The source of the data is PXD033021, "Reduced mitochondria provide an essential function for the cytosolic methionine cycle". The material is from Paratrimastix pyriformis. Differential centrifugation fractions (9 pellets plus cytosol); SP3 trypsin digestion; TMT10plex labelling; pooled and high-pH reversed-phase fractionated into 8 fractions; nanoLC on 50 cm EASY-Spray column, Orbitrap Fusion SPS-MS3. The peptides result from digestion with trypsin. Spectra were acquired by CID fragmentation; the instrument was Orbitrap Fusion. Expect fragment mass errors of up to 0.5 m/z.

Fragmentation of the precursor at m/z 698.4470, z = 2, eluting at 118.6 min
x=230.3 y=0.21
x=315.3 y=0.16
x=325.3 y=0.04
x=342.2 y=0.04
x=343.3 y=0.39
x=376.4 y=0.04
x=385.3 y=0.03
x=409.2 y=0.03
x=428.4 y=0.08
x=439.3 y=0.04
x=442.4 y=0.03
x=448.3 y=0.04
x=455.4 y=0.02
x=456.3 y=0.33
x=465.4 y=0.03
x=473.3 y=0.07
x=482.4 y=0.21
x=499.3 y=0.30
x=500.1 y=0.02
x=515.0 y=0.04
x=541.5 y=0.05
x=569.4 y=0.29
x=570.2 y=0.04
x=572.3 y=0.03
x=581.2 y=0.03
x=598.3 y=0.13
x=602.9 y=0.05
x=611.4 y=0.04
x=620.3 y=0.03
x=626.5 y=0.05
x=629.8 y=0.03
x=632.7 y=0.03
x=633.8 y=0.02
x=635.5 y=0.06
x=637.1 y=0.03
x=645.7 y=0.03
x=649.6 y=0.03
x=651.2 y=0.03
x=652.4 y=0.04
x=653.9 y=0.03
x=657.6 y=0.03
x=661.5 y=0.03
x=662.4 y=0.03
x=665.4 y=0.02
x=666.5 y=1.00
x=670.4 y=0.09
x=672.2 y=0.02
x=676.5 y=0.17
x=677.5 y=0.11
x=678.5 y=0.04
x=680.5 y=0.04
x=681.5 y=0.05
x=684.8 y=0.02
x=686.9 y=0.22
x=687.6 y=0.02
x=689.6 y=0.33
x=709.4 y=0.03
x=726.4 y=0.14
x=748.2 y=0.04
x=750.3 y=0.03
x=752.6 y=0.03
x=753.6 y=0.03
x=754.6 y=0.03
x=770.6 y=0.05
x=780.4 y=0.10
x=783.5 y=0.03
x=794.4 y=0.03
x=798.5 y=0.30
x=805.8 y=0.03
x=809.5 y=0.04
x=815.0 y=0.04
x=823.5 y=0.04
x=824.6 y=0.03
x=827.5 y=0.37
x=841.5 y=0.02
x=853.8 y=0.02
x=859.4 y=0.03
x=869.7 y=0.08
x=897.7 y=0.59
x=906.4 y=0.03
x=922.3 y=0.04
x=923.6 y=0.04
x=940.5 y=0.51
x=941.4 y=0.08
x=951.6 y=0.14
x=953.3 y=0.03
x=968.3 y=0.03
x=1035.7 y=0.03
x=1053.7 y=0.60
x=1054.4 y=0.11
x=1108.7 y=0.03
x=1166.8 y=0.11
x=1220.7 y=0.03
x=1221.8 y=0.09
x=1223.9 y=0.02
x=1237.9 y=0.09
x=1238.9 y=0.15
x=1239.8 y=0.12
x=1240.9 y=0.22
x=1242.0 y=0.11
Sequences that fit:
  (tmt)-LILTQVPNLR 99%
Chemical formula: C61[13C]4H115N16[15N]O16 | Error: -1.3 ppm | Intensity explained: 54% | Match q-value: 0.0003 | Protein match: Dynein heavy chain 1 (PAPYR_1981, A0ABQ8UXC6) | Protein positions: 2290-2299 | Organism: Paratrimastix pyriformis | Residues the ladder does not order: P7-N8
Fragment assignments: 315.3 a1, 343.3 b1, 428.4 a2, 456.3 b2, 482.4 y4-NH3, 499.3 y4, 541.5 a3, 569.4 b3, 570.2 b3 isotope, 598.3 y5, 652.4 b4-H2O, 670.4 b4, 689.6 precursor-H2O(2+), 709.4 y6-NH3, 726.4 y6, 780.4 b5-H2O, 798.5 b5, 809.5 y7-H2O, 827.5 y7, 869.7 a6, 897.7 b6, 923.6 y8-NH3, 940.5 y8, 941.4 y8 isotope, 1035.7 y9-H2O, 1053.7 y9, 1108.7 b8, 1221.8 b9